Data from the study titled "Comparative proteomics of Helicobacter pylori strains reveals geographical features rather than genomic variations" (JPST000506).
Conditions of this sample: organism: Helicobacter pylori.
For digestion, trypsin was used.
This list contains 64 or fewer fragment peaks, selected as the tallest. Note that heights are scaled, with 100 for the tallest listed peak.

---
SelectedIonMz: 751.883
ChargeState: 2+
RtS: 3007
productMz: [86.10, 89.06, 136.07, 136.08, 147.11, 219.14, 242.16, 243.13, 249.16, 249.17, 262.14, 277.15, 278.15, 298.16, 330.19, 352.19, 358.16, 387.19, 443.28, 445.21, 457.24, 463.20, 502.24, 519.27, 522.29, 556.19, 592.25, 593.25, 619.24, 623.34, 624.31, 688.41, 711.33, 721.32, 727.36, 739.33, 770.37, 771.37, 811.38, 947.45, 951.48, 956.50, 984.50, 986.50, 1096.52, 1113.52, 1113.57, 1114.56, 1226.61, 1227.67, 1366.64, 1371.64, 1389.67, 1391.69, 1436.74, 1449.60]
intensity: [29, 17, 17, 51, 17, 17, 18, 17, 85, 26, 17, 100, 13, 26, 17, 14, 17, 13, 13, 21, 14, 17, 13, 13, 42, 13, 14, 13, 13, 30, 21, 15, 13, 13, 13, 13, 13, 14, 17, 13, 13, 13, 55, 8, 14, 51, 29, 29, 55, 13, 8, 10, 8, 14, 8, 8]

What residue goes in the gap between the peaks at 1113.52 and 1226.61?
With a residue mass of 113.08, leucine or isoleucine (L/I) matches the gap of 113.09.

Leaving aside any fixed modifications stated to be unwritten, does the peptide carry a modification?
Modifications to report: none.

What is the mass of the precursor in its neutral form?
First m/z − 1.00728, then × 2: 1501.751 Da.

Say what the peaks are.
y1 +K 147.11; y2 +D 262.14; y4 +FL 522.29; y5 +T 623.34; y8 +DVF 984.50; y9 +E 1113.52; y10 +I 1226.61; b2 +IY 277.15; y9-NH3 1096.52; a2 249.16; internal IED 358.16

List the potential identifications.
IYIEDVFTFLDK
Est. probability: 99%

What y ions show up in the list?
y1, y2, y4, y5, y8, y9 and y10.